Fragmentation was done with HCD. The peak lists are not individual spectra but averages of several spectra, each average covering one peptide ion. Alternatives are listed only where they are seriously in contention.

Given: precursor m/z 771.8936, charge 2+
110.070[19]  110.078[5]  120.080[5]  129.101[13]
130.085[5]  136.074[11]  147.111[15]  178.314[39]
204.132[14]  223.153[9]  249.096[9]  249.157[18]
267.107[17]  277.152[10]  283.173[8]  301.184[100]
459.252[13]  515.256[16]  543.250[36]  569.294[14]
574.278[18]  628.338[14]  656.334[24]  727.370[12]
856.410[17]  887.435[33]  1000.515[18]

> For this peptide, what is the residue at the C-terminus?
The residue is lysine (K).

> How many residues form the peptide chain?
14 amino acid residues.

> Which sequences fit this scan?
{"LYEHIAELN[Deamidated]GTPGK": "confident"}

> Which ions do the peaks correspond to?
301.184,y3
543.250,b4
887.435,y9
656.334,b5
110.070,Imm-H
574.278,y6
249.157,a2
1000.515,y10
267.107,int. EH
856.410,b7
515.256,a4
147.111,y1
569.294,y11^2+
204.132,y2
628.338,a5
459.252,y5
129.101,y1-H2O
727.370,b6
136.074,Imm-Y
277.152,b2
249.096,int. EH-H2O
283.173,y3-H2O
130.085,y1-NH3

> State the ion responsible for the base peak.
At m/z 301.184 the ion is y3, which denotes the last 3 residues (PGK), charge 1+.